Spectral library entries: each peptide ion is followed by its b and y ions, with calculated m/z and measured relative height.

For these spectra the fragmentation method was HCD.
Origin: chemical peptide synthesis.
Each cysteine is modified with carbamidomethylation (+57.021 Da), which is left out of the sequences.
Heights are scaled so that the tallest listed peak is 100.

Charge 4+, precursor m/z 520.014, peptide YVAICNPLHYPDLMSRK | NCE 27
147.113	2	y1
263.139	24	b2
317.689	8	y5 2+
334.176	5	b3
390.246	4	y3
423.729	5	y7 2+
452.908	2	y11 3+
490.922	1	y12 3+
505.260	6	y8 2+
521.286	7	y4
544.266	25	y13 3+
573.790	9	y9 2+
581.961	17	y14 3+
605.640	35	y15 3+
630.332	3	y10 2+
634.370	6	y5
638.662	5	y16 3+
678.858	35	y11 2+
721.334	1	b6
735.880	31	y12 2+
749.397	3	y6
815.895	100	y13 2+
846.450	19	y7
872.437	7	y14 2+
907.956	5	y15 2+
1009.514	9	y8
1146.572	3	y9

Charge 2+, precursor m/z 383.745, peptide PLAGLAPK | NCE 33
147.113	15	y1
211.144	18	b2
244.166	100	y2
282.181	6	b3
315.203	19	y3
339.203	9	b4
428.287	2	y4
452.287	5	b5
485.308	9	y5
523.324	4	b6
556.345	39	y6
669.429	24	y7

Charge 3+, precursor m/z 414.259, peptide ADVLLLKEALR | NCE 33
175.119	23	y1
187.071	26	b2
286.140	10	b3
288.203	5	y2
308.692	19	y5 2+
359.240	26	y3
365.235	21	y6 2+
399.224	2	b4
421.777	34	y7 2+
478.319	44	y8 2+
488.283	66	y4
527.853	18	y9 2+
585.366	18	y10 2+
616.378	100	y5
729.462	100	y6
842.546	58	y7
955.630	17	y8

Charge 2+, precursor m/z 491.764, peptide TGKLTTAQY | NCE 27
159.076	8	b2
182.081	100	y1
287.171	14	b3
301.679	2	b6 2+
310.140	26	y2
337.198	16	b7 2+
381.177	4	y3
400.255	17	b4
401.227	17	b8 2+
441.240	1	y8 2+
482.225	5	y4
501.303	30	b5
583.272	2	y5
602.351	32	b6
673.388	90	b7
801.446	54	b8
824.451	6	y7
881.473	5	y8

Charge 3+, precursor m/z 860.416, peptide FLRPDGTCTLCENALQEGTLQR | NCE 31
175.119	22	y1
303.178	15	y2
394.208	6	b7 2+
416.262	17	y3
417.261	28	b3
517.309	17	y4
524.748	11	b9 2+
574.331	72	y5
581.290	6	b10 2+
629.341	19	b5
661.305	9	b11 2+
686.362	9	b6
703.373	61	y6
782.848	6	b13 2+
787.410	15	b7
818.366	48	b14 2+
831.432	100	y7
944.516	59	y8
947.440	6	b8
1015.553	26	y9
1048.488	30	b9
1129.596	37	y10
1161.572	39	b10
1258.639	19	y11
1418.669	26	y12
1450.645	13	b12

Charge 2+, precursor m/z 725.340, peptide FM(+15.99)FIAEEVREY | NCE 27
295.111	58	b2
442.180	46	b3
467.225	9	y3
555.264	8	b4
566.293	13	y4
634.803	3	b10 2+
651.805	4	y10 2+
695.336	14	y5
824.378	23	y6
895.416	83	y7
1008.500	38	y8
1139.555	2	b9
1155.568	100	y9
1302.604	3	y10

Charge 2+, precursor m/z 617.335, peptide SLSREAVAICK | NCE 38
147.113	26	y1
201.123	7	b2
307.143	67	y2
420.228	7	y3
444.257	4	b4
491.265	5	y4
573.299	4	b5
644.336	19	b6
743.405	33	b7
814.442	100	b8
927.526	35	b9
1033.546	2	y9
1087.556	5	b10

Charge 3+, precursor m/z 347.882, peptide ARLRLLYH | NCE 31
156.077	100	y1
228.146	7	b2
249.169	43	b4 2+
305.711	20	b5 2+
319.140	12	y2
341.230	4	b3
362.253	31	b6 2+
407.750	7	y6 2+
432.224	5	y3
443.785	11	b7 2+
497.331	3	b4
723.499	10	b6

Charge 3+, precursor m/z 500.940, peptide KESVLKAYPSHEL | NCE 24
132.102	33	y1
460.266	50	b8 2+
557.329	33	b5
582.288	100	y5
620.838	50	b11 2+
622.338	50	y11 2+
686.859	50	y12 2+
745.352	33	y6
816.389	33	y7

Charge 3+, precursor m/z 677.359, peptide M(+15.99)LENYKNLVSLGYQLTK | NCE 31
147.113	10	y1
248.160	15	y2
261.127	21	b2
361.245	15	y3
390.169	13	b3
398.189	3	b6 2+
411.740	2	y7 2+
455.210	9	b7 2+
489.303	10	y4
504.212	7	b4
511.752	11	b8 2+
561.287	2	b9 2+
604.803	2	b10 2+
618.353	1	y11 2+
652.366	13	y5
667.276	19	b5
682.401	3	y12 2+
689.855	1	b12 2+
709.388	73	y6
795.371	10	b6
820.954	3	y14 2+
822.472	24	y7
885.475	6	y15 2+
909.504	100	y8
942.017	2	y16 2+
1008.572	23	y9
1022.498	21	b8
1121.656	5	y10
1208.598	2	b10
1235.699	6	y11